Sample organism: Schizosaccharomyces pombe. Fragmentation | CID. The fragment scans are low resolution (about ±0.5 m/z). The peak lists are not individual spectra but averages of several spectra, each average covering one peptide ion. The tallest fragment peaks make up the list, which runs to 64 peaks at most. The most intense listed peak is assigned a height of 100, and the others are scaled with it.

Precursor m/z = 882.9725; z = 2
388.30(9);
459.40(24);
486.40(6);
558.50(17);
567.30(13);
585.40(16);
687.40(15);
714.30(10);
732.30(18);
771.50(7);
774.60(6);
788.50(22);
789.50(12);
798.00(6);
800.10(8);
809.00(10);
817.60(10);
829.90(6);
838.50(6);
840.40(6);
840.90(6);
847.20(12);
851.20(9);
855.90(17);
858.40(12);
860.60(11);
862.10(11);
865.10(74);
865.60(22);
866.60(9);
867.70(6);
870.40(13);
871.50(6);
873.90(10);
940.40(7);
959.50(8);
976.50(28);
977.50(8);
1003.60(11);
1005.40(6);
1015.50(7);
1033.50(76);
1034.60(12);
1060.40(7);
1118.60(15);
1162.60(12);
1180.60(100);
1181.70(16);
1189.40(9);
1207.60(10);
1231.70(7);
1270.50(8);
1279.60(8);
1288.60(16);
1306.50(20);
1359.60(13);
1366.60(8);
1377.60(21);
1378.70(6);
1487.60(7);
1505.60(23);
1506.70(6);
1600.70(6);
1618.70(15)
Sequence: GLLDSVFGSTTEVAQLK, confident, 99%
Mods: none
Elemental formula: C78H129N19O27
Intensity explained: 64%
Backbone bonds with an ion: 13 of 16
Protein's organism: Schizosaccharomyces pombe
Stretches of unproven order: G1-L2, L3-D4, S9-T10
Interpreted peaks:
m/z 1180.60: y11
m/z 1033.50: y10
m/z 976.50: y9
m/z 459.40: y4
m/z 1505.60: b15
m/z 788.50: y7
m/z 1377.60: b14
m/z 1306.50: b13
m/z 732.30: b7
m/z 558.50: y5
m/z 1181.70: y11 M+1
m/z 585.40: b6
m/z 1288.60: b13-H2O
m/z 687.40: y6
m/z 1618.70: b16
m/z 1359.60: b14-H2O
m/z 567.30: b6-H2O
m/z 1162.60: y11-H2O
m/z 858.40: b9-H2O
m/z 1034.60: y10 M+1
m/z 714.30: b7-H2O
m/z 1207.60: b12
m/z 873.90: p-H2O²⁺
m/z 388.30: y3
m/z 1189.40: b12-H2O
m/z 1279.60: y12
m/z 1366.60: y13
m/z 1015.50: y10-H2O
m/z 1060.40: b11-H2O
m/z 1487.60: b15-H2O
m/z 1378.70: b14 M+1
m/z 1506.70: b15 M+1
m/z 1600.70: b16-H2O
m/z 798.00: y15²⁺
m/z 486.40: b5